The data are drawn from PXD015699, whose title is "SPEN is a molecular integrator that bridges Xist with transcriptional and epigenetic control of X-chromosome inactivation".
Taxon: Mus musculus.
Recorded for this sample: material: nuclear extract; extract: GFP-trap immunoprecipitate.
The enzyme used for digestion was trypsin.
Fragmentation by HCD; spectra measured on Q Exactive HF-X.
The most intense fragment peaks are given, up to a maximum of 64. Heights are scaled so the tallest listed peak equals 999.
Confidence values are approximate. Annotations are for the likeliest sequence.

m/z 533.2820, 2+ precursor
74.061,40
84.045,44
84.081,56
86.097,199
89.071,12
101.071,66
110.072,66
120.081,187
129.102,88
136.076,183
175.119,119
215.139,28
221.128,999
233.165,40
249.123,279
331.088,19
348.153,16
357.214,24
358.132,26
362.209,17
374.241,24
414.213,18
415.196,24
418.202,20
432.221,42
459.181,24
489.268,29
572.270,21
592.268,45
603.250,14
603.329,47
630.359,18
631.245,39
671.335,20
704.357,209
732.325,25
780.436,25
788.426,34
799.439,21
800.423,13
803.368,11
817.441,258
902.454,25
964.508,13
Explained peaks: 74.06 a1; 84.05 Imm-Q-17; 84.08 Imm-K-17; 86.10 Imm-L/I; 101.07 Imm-Q; 120.08 Imm-F; 129.10 y1-18; 215.14 int. LT; 221.13 a2; 249.12 b2; 357.21 y3-17; 362.21 b3; 374.24 y3; 459.18 int. TNDQ; 489.27 y4; 704.36 y6; 799.44 y7-18; 800.42 y7-17; 803.37 b7-17; 817.44 y7; 964.51 y8
Possible peptides: {"TFLTNDQVK": "99%"}
Modified residues: none | Formula: C47H76N12O16 | Mass error: -0.7 ppm | Explained intensity: 75% | Protein: E3 SUMO-protein ligase RanBP2 (Ranbp2, Q9ERU9) | Neutral mass: 1064.549 Da